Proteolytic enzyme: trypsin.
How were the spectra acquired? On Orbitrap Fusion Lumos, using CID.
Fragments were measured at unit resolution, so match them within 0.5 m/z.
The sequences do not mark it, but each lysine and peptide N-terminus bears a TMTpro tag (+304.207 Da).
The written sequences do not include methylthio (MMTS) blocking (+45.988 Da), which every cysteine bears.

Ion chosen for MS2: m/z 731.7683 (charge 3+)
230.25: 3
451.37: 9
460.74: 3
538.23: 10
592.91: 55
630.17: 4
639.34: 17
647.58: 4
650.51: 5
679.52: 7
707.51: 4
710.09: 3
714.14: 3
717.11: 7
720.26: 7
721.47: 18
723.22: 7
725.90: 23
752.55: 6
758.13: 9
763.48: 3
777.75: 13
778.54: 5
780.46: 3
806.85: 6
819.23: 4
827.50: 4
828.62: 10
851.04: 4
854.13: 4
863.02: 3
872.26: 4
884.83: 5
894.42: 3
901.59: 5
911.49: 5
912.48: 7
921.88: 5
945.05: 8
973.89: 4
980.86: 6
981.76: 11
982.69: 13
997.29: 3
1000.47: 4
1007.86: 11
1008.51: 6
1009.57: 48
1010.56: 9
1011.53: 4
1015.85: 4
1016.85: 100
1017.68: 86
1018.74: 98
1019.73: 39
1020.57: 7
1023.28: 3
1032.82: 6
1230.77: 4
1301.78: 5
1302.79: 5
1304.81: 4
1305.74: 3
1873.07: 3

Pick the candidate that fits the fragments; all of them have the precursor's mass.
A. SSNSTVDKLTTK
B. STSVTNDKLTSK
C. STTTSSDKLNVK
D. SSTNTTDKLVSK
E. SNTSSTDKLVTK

Answer: B

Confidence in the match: firm
Interpreted peaks: 451.37 -> y(1)+ | 538.23 -> y(2)+ | 592.91 -> y(5)++ | 639.34 -> y(3)+ | 650.51 -> y(6)++ | 679.52 -> b(4)+ | 707.51 -> y(7)++ | 721.47 -> b(8)++ | 725.90 -> prec-H2O+++ | 752.55 -> y(4)+ | 758.13 -> y(8)++ | 777.75 -> b(9)++ | 780.46 -> b(5)+ | 828.62 -> b(10)++ | 851.04 -> y(10)++ | 863.02 -> b(11)-H2O++ | 872.26 -> b(11)++ | 894.42 -> b(6)+ | 901.59 -> y(11)++ | 1009.57 -> b(7)+ | 1010.56 -> b(7)+ isotope